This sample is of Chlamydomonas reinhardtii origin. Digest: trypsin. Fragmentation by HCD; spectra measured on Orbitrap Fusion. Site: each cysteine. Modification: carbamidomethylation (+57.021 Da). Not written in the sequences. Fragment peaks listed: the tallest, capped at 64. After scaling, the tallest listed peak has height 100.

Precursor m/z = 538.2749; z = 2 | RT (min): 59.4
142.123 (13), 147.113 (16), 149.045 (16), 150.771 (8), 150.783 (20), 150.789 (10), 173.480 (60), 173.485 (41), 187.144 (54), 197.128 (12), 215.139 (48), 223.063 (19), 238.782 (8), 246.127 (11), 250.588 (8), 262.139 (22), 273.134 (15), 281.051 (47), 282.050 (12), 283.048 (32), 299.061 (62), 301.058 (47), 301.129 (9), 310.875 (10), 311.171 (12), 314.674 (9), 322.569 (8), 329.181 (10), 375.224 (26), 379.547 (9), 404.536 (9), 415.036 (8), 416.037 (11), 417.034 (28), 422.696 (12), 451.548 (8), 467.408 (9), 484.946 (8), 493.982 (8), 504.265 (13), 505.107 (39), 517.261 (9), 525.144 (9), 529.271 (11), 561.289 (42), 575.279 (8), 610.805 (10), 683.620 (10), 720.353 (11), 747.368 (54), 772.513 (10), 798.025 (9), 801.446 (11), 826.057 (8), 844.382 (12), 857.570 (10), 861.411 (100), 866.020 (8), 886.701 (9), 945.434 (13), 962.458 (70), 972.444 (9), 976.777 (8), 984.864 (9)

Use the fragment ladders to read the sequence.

Taking the precursor at m/z 538.2749 with its charge of 2+, we get a neutral mass of 1074.535 Da.

y ladder from the C-terminus, baseline water + proton = 19.018:
y1 147.113: +128.095 = K
y2 262.139: +115.026 = D
y3 375.224: +113.085 = L/I
y4 504.265: +129.041 = E
y5 561.289: +57.024 = G
y6 747.368: +186.079 = W
y7 861.411: +114.043 = N
y8 962.458: +101.047 = T
The gap from the last y ion to the whole peptide (MH+) is 113.08, which corresponds to L/I

b ions read from the N-terminal end; the starting point is a proton (1.007):
b2 215.139: +214.132 = a gap, perhaps L/I + T
b3 329.181: +114.042 = N

The peptide matched here is ITNWGEIDK; its mass is calculated as 1074.535 Da. Caveat: nothing in these steps tells L from I.

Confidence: almost certain
Fragment ions: 147.113 [y1 +K] | 262.139 [y2 +D] | 375.224 [y3 +I] | 504.265 [y4 +E] | 561.289 [y5 +G] | 747.368 [y6 +W] | 861.411 [y7 +N] | 962.458 [y8 +T] | 215.139 [b2 +IT] | 329.181 [b3 +N] | 844.382 [y7-17] | 422.696 [y7-17(2+)] | 945.434 [y8-17] | 197.128 [b2-18] | 311.171 [b3-18] | 187.144 [a2] | 529.271 [prec-18(2+)] | 273.134 [int(NW-28)] | 301.129 [int(NW)]